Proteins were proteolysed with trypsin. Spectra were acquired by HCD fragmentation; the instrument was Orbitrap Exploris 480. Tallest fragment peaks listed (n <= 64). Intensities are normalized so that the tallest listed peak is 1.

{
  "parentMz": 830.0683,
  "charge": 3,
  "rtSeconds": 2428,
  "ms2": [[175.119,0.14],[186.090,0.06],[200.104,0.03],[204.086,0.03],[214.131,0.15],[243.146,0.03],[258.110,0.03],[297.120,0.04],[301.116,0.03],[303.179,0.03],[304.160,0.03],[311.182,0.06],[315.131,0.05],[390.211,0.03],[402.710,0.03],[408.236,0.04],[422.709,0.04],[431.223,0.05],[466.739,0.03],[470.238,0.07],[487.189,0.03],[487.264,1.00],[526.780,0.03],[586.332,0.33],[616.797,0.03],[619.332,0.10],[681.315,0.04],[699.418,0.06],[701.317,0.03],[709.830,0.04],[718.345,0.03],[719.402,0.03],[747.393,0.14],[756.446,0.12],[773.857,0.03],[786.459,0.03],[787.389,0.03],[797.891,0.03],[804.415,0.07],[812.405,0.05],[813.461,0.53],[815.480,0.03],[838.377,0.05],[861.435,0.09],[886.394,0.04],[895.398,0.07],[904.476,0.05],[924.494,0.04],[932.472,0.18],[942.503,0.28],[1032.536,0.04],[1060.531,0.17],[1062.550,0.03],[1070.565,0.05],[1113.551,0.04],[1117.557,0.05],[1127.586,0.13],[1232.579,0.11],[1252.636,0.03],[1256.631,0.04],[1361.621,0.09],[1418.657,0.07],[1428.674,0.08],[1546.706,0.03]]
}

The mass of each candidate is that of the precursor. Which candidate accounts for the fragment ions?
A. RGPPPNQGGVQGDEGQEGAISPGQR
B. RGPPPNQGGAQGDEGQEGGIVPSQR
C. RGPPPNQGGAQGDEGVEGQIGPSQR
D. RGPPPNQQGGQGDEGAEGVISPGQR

RGPPPNQGGAQGDEGQEGGIVPSQR, listed as B.

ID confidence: 99%
Peak assignments:
487.264,y4
813.461,y8
586.332,y5
942.503,y9
932.472,b10
1060.531,b11
214.131,b2
175.119,y1
747.393,b7
1127.586,y11
756.446,y7
1232.579,b13
619.332,b6
861.435,b9
1361.621,b14
1428.674,y14
470.238,y4-17
804.415,b8
1418.657,b15
895.398,b19^2+
311.182,b3
699.418,y6
904.476,a10
1117.557,b12
431.223,b9^2+
315.131,int EGQ
838.377,b17^2+
1070.565,y10
297.120,int EGQ-18
1032.536,a11
709.830,b15^2+
408.236,b4
924.494,y9-18
1256.631,y12
422.709,b9-17^2+
681.315,b14^2+
886.394,b19-18^2+
773.857,b16^2+
303.179,y2
719.402,a7
402.710,b8^2+
258.110,int QE
301.116,int QGD
526.780,y10-18^2+
390.211,y3
466.739,b10^2+
1546.706,b16
787.389,b8-17
616.797,b13^2+
200.104,int AQ
701.317,b15-17^2+